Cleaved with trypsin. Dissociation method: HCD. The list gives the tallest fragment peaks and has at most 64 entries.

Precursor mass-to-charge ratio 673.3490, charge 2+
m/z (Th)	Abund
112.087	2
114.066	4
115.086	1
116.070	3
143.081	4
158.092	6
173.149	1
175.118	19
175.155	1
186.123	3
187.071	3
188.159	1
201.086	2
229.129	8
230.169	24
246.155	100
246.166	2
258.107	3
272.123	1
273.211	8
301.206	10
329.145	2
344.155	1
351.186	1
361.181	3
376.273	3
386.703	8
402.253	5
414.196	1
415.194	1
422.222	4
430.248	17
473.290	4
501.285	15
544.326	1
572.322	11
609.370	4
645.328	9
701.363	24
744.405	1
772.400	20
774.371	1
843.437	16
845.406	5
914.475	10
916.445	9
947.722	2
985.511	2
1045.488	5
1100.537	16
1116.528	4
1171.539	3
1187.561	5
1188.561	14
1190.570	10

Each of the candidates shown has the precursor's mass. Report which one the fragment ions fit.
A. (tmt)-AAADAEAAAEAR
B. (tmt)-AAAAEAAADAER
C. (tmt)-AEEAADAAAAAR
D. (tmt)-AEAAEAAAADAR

D fits best. How many b and y ions match? 5 for A, 3 for B, 9 for C and 18 for D.

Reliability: firm
Matched peaks:
112.087,immonium R-NH3
115.086,int AA-CO
143.081,int AA
158.092,y1-NH3
175.118,y1
187.071,int AD
201.086,int EA
229.129,y2-NH3
230.169,cleaved tag
246.155,y2
258.107,int AAD
272.123,int EAA
273.211,a1
301.206,b1
329.145,int AAAD
344.155,y3-NH3
361.181,y3
402.253,a2
415.194,y4-NH3
430.248,b2
473.290,a3
501.285,b3
544.326,a4
572.322,b4
645.328,y7
701.363,b5
744.405,a6
772.400,b6
774.371,y8
843.437,b7
845.406,y9
914.475,b8
916.445,y10
985.511,b9
1045.488,y11
1100.537,b10